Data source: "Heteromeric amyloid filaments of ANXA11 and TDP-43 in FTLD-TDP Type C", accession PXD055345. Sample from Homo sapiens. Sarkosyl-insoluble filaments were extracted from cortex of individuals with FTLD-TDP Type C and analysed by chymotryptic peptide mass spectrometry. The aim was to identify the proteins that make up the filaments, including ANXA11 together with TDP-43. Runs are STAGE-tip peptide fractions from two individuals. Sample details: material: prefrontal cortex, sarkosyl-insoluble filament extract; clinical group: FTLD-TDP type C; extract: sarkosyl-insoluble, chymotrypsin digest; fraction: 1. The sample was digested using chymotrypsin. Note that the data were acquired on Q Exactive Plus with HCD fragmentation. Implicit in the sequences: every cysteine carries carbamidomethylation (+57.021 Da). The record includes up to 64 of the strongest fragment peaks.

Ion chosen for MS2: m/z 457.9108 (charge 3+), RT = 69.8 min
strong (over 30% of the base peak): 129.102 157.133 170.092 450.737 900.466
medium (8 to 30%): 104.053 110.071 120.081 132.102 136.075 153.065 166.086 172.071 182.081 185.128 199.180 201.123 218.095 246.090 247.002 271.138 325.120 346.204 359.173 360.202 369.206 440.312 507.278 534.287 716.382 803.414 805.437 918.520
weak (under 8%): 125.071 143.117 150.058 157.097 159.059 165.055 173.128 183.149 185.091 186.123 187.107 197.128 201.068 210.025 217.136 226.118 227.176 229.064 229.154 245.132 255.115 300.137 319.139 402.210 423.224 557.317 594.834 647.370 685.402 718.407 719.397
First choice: NMLIPSAARVHY, 0.99
Chemical formula: C61H98N18O16S
Error: -1.7 ppm
Matched intensity: 38%
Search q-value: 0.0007
Measured neutral mass: 1370.711 Da
Order taken from the database: N1-M2, A7-V10
Fragment assignments:
- 182.081: y1
- 319.139: y2
- 716.382: y6
- 803.414: y7
- 402.210: y7++
- 900.466: y8
- 450.737: y8++
- 507.278: y9++
- 246.090: b2
- 359.173: b3
- 229.064: b2-NH3
- 218.095: a2
- 104.053: imm. M
- 110.071: imm. H
- 136.075: imm. Y